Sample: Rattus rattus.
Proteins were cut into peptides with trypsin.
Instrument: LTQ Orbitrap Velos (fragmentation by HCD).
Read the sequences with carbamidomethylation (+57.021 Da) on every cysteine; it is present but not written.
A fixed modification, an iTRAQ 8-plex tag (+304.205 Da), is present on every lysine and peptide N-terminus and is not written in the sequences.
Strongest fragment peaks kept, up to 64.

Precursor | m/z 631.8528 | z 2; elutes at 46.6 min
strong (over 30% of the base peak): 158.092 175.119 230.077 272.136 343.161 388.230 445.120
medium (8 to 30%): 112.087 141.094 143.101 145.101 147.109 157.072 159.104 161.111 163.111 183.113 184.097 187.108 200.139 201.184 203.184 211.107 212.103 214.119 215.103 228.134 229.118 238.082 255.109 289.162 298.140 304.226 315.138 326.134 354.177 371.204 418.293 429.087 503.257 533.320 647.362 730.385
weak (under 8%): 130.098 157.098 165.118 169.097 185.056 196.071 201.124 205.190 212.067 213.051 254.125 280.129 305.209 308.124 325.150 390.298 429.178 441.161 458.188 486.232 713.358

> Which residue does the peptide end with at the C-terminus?
It is arginine (R).

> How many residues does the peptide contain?
Peptide length = 8 residues.

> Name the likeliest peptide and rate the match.
IDNLDVNR (0.98)

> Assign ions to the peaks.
{"175.119": "y1", "388.230": "y3", "272.136": "y2-NH3", "343.161": "int(DNL)", "158.092": "y1-NH3", "533.320": "b2", "647.362": "b3", "289.162": "y2", "112.087": "R-NH3 immonium", "371.204": "y3-NH3", "418.293": "b1", "503.257": "y4", "730.385": "y6", "486.232": "y4-NH3", "713.358": "y6-NH3", "305.209": "intact tag", "458.188": "int(DNLD)", "390.298": "a1"}

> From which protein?
PC4 and SFRS1-interacting protein (Psip1, Q812D1, Rattus norvegicus), residues 363 to 370.

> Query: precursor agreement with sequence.
The theoretical value, m/z 631.8539, yields a relative error of -1.8 ppm.

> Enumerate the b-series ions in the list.
b1, b2 and b3.

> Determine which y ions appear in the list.
y1, y2, y3, y4 and y6.